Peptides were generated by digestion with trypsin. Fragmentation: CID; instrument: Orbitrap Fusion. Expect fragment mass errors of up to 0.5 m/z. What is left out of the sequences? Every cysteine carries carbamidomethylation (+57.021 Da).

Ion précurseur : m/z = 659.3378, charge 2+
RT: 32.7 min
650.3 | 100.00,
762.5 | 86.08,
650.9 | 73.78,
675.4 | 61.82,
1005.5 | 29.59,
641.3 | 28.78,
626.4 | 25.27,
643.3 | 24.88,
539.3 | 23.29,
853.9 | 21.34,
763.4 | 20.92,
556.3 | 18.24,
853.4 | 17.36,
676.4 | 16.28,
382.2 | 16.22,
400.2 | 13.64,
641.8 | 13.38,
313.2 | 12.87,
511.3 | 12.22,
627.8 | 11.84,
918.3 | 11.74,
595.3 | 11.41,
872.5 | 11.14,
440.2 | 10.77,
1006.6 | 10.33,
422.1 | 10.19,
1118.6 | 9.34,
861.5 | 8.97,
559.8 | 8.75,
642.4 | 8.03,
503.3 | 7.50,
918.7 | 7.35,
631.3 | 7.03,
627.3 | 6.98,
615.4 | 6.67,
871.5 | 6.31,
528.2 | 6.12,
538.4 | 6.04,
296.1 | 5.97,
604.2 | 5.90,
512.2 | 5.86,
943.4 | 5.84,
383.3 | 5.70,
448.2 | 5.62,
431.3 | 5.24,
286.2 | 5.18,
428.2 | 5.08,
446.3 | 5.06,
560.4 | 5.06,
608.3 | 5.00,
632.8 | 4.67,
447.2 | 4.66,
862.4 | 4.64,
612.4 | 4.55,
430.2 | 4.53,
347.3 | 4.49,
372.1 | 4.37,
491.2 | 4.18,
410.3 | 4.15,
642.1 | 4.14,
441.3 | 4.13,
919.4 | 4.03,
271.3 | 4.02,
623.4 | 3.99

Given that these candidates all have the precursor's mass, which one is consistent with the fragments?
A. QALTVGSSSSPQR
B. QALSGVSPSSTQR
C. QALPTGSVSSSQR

Answer: B (QALSGVSPSSTQR). Matched b and y ions per candidate: 8 for A, 16 for B and 8 for C.

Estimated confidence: 99%
Identified fragments:
  491.2 y4
  675.4 y6
  762.5 y7
  861.5 y8
  431.3 y8(2+)
  918.3 y9
  1005.5 y10
  503.3 y10(2+)
  1118.6 y11
  559.8 y11(2+)
  595.3 y12(2+)
  313.2 b3
  400.2 b4
  556.3 b6
  643.3 b7
  286.2 y2-NH3
  296.1 b3-NH3
  382.2 b4-H2O
  440.2 b5-NH3
  538.4 b6-H2O
  539.3 b6-NH3
  626.4 b7-NH3
  615.4 a7
  650.3 precursor-H2O(2+)
  441.3 b5-NH3 iso1
  627.3 b7-NH3 iso1
  676.4 y6 iso1
  763.4 y7 iso1
  862.4 y8 iso1
  1006.6 y10 iso1